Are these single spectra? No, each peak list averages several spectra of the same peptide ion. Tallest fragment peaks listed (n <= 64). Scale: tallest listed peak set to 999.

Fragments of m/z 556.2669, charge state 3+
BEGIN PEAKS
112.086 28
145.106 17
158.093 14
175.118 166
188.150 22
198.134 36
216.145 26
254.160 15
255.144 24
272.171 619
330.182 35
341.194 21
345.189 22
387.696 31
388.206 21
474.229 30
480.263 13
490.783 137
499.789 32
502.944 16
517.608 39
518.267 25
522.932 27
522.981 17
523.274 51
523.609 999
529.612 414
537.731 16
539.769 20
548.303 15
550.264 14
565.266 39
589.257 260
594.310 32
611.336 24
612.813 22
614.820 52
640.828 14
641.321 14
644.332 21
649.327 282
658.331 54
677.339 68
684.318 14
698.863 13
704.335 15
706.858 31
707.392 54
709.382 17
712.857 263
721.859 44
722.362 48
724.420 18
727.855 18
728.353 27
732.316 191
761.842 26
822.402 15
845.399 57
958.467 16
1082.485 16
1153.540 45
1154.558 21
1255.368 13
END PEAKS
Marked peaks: 112.086 (imm(R-NH3)) | 145.106 (intact tag) | 158.093 (y1-NH3) | 175.118 (y1) | 254.160 (y2-H2O) | 255.144 (y2-NH3) | 272.171 (y2) | 523.609 (precursor-H3PO4³⁺) | 550.264 (precursor-H2O³⁺) | 649.327 (b9-H3PO4²⁺) | 704.335 (y10-H2O²⁺)
Rank 1: (itraq4)-PAK(itraq4)EQDT(ph)PC(cam)PR
Certainty: 60%
Alternative assignments: anything else (40%)

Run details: The sample was sourced from Mus musculus. The data were collected using HCD fragmentation.